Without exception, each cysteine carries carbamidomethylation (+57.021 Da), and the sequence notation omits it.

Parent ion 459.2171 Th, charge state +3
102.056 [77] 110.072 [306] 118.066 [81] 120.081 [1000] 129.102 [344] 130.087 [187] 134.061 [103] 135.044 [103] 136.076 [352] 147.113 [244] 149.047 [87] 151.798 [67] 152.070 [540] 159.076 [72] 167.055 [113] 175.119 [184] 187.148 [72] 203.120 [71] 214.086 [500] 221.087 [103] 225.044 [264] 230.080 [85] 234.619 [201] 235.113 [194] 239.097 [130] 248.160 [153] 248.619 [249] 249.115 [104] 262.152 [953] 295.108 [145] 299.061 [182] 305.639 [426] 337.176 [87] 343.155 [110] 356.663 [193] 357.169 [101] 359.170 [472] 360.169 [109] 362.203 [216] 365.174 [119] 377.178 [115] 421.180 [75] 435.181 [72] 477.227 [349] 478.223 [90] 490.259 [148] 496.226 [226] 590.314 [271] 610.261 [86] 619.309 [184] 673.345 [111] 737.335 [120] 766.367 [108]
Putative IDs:
  RSDHNFELDSR (confidence 99%)
Modified residues: none | Formula: C56H86N20O21 | Error: +1.3 ppm | Explained intensity: 42% | Backbone bonds with an ion: 8 of 10 | Protein: Probable tRNA sulfurtransferase (thiI, Q04L36) | Position in protein: 112-122 | Organism: Streptococcus pneumoniae | Order taken from the database: R1-D3
Assigned peaks:
m/z 175.119: y1
m/z 262.152: y2
m/z 377.178: y3
m/z 490.259: y4
m/z 619.309: y5
m/z 766.367: y6
m/z 359.170: b3
m/z 496.226: b4
m/z 248.619: b4^2
m/z 610.261: b5
m/z 305.639: b5^2
m/z 478.223: b4-H2O
m/z 435.181: b7-NH3^2
m/z 102.056: imm. E
m/z 110.072: imm. H
m/z 120.081: imm. F

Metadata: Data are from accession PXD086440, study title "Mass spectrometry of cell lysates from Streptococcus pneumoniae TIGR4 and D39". The study covers Streptococcus pneumoniae TIGR4 and Streptococcus pneumoniae D39. Recorded for this sample: strain: TIGR4; genotype: wild type; material: cell lysate; extract: size-exclusion fractions 4-5, >10 kDa, SDS-PAGE band. Protease: trypsin. The measurements were made on Q Exactive HF.